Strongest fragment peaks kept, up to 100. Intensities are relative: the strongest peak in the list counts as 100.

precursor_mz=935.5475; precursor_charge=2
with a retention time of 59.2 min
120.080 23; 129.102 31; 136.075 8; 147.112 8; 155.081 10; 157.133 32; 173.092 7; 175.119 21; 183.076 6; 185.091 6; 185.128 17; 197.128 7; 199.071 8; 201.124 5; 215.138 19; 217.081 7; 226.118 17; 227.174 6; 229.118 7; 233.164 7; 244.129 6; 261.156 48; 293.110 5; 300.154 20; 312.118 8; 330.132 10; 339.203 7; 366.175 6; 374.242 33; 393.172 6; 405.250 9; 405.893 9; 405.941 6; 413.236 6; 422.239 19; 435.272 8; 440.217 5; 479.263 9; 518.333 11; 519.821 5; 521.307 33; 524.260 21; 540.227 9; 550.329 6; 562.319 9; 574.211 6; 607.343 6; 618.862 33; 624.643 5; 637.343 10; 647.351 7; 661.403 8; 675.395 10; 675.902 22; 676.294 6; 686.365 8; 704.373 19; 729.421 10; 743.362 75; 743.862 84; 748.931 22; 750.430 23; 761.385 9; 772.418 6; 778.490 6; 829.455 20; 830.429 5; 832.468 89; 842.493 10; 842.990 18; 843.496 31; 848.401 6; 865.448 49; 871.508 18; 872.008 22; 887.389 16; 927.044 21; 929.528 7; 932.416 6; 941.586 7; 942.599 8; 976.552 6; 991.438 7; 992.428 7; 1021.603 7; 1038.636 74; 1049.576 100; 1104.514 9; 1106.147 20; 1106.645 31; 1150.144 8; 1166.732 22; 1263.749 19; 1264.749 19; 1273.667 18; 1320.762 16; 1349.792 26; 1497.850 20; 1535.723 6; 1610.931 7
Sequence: KGPGPLGPGAPPPLLFLNK 0.99
Elemental formula: C90H144N22O21
Intensity explained: 41%
Bond coverage: 12 of 18
Protein match: Reticulon-1 (RTN1, Q16799)
Residues: 568-586
Organism: Homo sapiens
Measured neutral mass: 1869.080 Da
Order not shown by the fragments: P3-L6, P8-A10
Assignments:
120.080  immonium F
129.102  y1-H2O
147.112  y1
226.118  int(PGA)
244.129  y2-NH3
261.156  y2
374.242  y3
405.250  int(PPPL)
422.239  int(PGPLG)
518.333  int(PPPLL)
519.821  y9 2+
521.307  y4
550.329  b6
562.319  b13 2+
618.862  b14 2+
675.395  b15 2+
748.931  b16 2+
832.468  b10
842.990  y17 2+
843.496  y17 2+ isotope
871.508  y18 2+
872.008  y18 2+ isotope
927.044  parent-NH3 2+
929.528  b11
941.586  y8
1021.603  y9-NH3
1038.636  y9
1263.749  y12
1264.749  y12 isotope
1320.762  y13
1349.792  b15

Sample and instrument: Species: Homo sapiens. Fragmentation was done with HCD.